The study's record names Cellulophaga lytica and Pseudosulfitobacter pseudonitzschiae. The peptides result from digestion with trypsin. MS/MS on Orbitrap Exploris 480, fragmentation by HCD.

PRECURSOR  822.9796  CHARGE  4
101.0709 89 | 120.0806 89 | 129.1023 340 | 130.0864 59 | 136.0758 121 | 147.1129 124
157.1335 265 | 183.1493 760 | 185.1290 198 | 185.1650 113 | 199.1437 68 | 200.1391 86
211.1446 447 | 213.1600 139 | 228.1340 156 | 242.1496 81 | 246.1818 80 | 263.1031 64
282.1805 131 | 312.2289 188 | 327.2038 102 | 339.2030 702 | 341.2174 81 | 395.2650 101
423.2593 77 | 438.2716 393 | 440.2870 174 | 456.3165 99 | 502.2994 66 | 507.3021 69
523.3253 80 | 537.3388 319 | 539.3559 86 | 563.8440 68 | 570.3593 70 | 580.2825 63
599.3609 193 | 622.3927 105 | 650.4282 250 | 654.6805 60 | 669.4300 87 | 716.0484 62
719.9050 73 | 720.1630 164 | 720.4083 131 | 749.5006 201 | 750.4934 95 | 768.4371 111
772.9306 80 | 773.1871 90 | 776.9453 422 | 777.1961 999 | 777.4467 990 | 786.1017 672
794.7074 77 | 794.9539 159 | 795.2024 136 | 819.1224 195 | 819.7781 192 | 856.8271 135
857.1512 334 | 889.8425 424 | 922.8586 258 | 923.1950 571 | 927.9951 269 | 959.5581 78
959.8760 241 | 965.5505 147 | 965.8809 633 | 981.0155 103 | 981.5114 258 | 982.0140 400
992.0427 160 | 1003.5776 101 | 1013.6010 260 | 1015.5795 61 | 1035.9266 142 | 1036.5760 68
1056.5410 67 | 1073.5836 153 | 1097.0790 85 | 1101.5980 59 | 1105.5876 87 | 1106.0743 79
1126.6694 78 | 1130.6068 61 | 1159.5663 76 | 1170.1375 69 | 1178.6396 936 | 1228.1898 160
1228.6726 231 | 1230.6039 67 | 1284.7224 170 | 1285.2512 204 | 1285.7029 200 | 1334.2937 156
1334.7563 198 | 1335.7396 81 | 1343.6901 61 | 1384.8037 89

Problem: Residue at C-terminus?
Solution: Lysine (K).

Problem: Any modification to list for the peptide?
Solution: The answer is no.

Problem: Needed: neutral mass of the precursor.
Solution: Multiplying (m/z − 1.00728) by 4 gives a neutral mass of 3287.889 Da.

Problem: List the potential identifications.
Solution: LAPIQVVIVPIYKGDEQLDAISEKVNPLVK
How sure: secure, 99%

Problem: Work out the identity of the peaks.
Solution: 101.0709 Q immonium; 129.1023 y1-H2O; 130.0864 y1-NH3; 136.0758 Y immonium; 147.1129 y1; 157.1335 a2; 185.1290 b2; 246.1818 y2; 282.1805 b3; 312.2289 internal-VVI; 327.2038 internal-QVV; 339.2030 internal-PIQ; 341.2174 internal-IQV; 395.2650 b4; 438.2716 internal-PIQV; 440.2870 internal-IQVV; 456.3165 y4; 502.2994 internal-PIYK; 507.3021 y9++; 523.3253 b5; 537.3388 internal-PIQVV; 563.8440 y10++; 570.3593 y5; 599.3609 y11++; 622.3927 b6; 650.4282 internal-PIQVVI; 669.4300 y6; 716.0484 y19+++; 768.4371 y14-H2O++; 776.9453 y28++++; 777.1961 y28++++ isotope; 777.4467 y14++; 786.1017 y21+++; 794.7074 y29++++; 794.9539 y29++++ isotope; 795.2024 y29++++ 2nd isotope; 819.1224 y22+++; 856.8271 y23+++; 889.8425 y24+++; 922.8586 y25+++; 923.1950 y25+++ isotope; 927.9951 y17++; 965.5505 y26+++; 992.0427 y18++; 1013.6010 y9; 1073.5836 y19++; 1126.6694 y10; 1170.1375 y21-NH3++; 1178.6396 y21++; 1228.1898 y22++; 1284.7224 y23++